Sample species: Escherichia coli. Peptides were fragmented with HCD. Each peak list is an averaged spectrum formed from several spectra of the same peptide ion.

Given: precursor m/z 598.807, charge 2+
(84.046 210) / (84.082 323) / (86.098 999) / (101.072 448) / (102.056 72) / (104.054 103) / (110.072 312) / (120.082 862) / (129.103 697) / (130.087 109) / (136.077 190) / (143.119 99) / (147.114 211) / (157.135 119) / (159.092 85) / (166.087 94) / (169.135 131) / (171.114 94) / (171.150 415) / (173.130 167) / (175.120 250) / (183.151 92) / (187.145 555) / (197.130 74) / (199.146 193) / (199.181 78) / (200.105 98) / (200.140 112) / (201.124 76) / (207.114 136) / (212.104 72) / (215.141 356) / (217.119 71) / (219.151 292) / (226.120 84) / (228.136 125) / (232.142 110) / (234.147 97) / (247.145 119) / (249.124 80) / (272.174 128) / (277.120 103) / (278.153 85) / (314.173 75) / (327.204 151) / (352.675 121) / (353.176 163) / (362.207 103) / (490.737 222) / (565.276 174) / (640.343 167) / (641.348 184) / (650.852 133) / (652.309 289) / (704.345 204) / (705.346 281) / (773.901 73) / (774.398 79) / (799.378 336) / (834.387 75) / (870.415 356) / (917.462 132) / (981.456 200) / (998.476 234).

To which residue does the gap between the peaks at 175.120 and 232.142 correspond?
Between the peaks lies a gap of 57.022, matching glycine (G), for which the residue mass is 57.021.

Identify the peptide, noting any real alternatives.
VVQAFSGFEGR
Estimated probability: 99%
Other possibilities: none

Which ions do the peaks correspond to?
imm. E-H2O 84.046; imm. Q 101.072; imm. E 102.056; imm. F 120.082; a(2) 171.150; y(1) 175.120; b(2) 199.146; y(2) 232.142; b(3) 327.204; y(9)-H2O 2+ 490.737; y(5) 565.276; y(6) 652.309; y(7) 799.378; y(8) 870.415; y(9)-NH3 981.456; y(9) 998.476

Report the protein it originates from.
Transcription termination/antitermination protein NusG (nusG, P0AFG0), residues 11 to 21.

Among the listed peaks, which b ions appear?
b2 and b3.

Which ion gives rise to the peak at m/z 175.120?
That's y(1) at m/z 175.120, in other words the last residue (R), charge 1+.

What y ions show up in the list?
y1, y2, y5, y6, y7, y8 and y9.